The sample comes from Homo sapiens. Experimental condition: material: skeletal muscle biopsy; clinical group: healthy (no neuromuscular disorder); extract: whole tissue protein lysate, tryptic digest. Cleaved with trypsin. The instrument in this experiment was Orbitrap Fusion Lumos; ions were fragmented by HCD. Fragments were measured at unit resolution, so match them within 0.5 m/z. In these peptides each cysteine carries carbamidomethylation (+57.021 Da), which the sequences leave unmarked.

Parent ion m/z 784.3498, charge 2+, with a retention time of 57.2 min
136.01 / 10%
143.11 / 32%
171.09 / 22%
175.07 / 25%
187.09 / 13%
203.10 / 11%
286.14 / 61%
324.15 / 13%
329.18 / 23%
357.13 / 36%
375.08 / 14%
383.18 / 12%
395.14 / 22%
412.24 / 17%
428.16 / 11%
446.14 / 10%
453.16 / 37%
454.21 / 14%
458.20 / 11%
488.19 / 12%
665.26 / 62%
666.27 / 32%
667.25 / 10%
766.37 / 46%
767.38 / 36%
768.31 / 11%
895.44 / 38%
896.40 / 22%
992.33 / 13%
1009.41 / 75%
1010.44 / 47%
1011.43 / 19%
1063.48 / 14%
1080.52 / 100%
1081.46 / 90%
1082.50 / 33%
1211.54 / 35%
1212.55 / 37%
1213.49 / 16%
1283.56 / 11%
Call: GLN[+0.9840]AMANETPDFMR, firm
Chemical formula: C65H102N18O23S2
Precursor error: +2.8 ppm
Intensity explained: 65%
Bonds covered: 10 of 13
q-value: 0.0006
Protein match: Nebulin (NEB, P20929)
Location: 7724-7737
Protein's organism: Homo sapiens
Measured neutral mass: 1566.685 Da
Residues the ladder does not order: G1-L2, P10-D11, F12-M13
Ions assigned:
1080.52  y9
1009.41  y8
665.26  y5
286.14  b3
1010.44  y8 M+1
766.37  y6
895.44  y7
453.16  y3
357.13  b4
1211.54  y10
143.11  a2
666.27  y5 M+1
175.07  y1
329.18  a4
171.09  b2
896.40  y7 M+1
454.21  y3 M+1
1063.48  y9-NH3
992.33  y8-NH3
488.19  b5